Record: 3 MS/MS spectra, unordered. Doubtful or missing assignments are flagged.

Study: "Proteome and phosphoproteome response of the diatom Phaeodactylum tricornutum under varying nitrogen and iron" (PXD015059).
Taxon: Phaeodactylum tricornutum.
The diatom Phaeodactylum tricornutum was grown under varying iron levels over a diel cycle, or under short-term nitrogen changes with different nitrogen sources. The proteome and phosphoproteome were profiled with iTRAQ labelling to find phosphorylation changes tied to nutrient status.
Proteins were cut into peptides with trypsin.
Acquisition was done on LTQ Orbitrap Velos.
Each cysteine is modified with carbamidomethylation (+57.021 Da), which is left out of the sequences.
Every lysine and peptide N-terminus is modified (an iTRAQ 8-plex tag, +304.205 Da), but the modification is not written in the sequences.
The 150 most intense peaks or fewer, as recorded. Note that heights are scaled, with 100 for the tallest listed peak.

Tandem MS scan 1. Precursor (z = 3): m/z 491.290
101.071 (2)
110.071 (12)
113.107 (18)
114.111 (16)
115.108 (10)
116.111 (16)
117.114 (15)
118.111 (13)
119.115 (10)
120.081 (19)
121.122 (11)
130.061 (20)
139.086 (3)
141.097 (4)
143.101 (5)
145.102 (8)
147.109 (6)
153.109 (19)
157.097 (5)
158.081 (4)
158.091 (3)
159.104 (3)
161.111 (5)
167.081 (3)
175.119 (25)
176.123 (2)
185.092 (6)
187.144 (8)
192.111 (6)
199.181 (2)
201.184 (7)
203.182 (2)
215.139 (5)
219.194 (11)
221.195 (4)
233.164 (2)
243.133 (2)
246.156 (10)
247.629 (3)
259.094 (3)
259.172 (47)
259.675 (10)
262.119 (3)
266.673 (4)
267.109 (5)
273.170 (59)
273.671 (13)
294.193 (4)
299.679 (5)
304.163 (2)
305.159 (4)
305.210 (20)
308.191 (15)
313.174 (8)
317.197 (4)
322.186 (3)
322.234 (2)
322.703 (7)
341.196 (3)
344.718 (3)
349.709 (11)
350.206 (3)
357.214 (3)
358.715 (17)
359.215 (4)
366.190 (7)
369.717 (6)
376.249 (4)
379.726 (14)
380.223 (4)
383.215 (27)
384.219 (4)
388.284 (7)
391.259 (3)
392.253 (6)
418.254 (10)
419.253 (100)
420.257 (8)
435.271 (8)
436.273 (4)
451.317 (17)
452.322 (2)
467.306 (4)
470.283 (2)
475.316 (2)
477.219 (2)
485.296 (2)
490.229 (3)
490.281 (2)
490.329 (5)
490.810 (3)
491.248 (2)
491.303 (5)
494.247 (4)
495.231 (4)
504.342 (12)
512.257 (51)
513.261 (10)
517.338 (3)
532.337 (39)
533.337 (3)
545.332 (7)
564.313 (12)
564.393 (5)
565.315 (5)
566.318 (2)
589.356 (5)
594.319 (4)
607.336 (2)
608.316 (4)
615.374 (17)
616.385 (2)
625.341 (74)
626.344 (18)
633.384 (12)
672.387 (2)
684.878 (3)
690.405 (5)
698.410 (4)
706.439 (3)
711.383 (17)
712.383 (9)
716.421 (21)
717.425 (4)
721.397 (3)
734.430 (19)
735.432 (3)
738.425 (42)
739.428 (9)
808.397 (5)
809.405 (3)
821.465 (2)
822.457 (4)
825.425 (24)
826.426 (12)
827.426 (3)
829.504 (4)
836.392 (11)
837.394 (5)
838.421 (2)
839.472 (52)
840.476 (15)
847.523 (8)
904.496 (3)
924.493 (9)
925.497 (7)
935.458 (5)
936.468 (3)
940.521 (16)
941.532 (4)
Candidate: unidentified
Precursor neutral mass: 1470.848 Da

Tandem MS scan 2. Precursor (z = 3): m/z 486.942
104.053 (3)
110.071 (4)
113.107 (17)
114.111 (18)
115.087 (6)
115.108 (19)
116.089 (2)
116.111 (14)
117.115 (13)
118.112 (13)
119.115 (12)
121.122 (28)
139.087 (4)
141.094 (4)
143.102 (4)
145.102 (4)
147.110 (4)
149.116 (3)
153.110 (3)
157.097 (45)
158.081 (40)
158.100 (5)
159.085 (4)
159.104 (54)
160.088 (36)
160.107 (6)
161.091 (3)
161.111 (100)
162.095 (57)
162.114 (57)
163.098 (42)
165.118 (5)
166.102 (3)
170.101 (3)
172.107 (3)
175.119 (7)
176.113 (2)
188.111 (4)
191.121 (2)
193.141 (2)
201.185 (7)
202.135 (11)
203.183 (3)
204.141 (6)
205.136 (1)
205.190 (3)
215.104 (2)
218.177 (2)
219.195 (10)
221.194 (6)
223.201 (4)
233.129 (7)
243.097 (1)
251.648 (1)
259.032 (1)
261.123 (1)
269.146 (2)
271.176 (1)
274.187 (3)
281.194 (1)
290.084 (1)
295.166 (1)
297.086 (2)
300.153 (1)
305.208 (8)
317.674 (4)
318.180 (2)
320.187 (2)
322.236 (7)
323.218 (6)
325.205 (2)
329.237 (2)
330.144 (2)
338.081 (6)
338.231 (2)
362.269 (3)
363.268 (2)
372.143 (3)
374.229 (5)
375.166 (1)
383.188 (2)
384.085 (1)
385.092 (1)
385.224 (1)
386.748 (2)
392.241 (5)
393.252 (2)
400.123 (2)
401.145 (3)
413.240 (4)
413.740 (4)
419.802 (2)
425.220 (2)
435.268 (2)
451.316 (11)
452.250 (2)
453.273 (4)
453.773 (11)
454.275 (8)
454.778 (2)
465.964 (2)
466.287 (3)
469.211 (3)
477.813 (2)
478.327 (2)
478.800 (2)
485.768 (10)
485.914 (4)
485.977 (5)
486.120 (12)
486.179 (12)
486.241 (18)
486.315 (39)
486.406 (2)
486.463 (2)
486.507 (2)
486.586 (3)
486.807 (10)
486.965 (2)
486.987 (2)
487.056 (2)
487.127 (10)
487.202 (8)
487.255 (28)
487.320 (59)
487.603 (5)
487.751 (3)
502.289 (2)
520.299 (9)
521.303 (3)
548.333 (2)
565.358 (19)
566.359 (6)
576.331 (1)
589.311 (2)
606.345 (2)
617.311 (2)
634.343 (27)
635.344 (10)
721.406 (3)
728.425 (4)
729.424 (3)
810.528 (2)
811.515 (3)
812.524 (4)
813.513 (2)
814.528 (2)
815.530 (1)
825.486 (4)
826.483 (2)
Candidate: SQNPYNK
How sure: 90%
Could also be: none
Theoretical neutral mass: 1457.8088 Da
Cleavages seen: 6 of 6
Precursor neutral mass: 1457.804 Da
Order not shown by the fragments: none
Fragment ions:
y1: 451.316
y2: 565.358
y3: 728.425
y4^2: 413.240
b1: 392.241
b2: 520.299
b3: 634.343
y2-NH3: 548.333
b2-H2O: 502.289
b3-NH3: 617.311
a3: 606.345
reporter: 113.107
reporter: 114.111
reporter: 115.108
reporter: 116.111
reporter: 117.115
reporter: 118.112
reporter: 119.115
reporter: 121.122
y4^2 isotope: 413.740
b2 isotope: 521.303
y2 isotope: 566.359
b3 isotope: 635.344
y3 isotope: 729.424

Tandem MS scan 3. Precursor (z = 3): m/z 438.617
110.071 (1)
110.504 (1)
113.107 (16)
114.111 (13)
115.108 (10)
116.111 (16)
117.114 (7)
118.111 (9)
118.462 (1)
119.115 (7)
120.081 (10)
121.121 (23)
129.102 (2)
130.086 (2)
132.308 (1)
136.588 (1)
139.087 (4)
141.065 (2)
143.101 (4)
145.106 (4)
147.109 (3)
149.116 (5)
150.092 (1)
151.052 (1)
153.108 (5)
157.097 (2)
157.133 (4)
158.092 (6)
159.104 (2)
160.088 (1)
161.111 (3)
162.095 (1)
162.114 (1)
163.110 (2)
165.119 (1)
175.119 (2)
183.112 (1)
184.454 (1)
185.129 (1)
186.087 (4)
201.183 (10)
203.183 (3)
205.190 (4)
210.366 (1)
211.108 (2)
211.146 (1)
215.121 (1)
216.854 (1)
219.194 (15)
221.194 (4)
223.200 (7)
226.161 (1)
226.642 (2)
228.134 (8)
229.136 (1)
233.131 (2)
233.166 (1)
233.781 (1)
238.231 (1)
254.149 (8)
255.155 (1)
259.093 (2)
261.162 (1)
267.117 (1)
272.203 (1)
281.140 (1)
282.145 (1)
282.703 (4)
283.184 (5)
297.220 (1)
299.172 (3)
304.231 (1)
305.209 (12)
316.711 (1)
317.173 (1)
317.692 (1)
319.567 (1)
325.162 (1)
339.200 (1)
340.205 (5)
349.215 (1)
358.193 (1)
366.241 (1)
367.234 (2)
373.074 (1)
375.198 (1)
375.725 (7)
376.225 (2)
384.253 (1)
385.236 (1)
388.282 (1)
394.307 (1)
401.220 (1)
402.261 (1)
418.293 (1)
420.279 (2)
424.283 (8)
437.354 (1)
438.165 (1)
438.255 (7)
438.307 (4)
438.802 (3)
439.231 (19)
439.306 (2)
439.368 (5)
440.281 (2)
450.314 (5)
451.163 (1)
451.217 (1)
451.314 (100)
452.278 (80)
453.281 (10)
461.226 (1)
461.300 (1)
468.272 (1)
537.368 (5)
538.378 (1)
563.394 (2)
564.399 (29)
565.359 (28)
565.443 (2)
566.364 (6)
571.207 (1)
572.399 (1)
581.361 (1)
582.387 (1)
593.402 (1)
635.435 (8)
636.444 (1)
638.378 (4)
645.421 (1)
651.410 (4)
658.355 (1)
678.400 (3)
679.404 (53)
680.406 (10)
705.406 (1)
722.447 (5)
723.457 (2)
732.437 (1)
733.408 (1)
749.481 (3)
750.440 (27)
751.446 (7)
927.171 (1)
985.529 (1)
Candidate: unknown
Precursor neutral mass: 1312.829 Da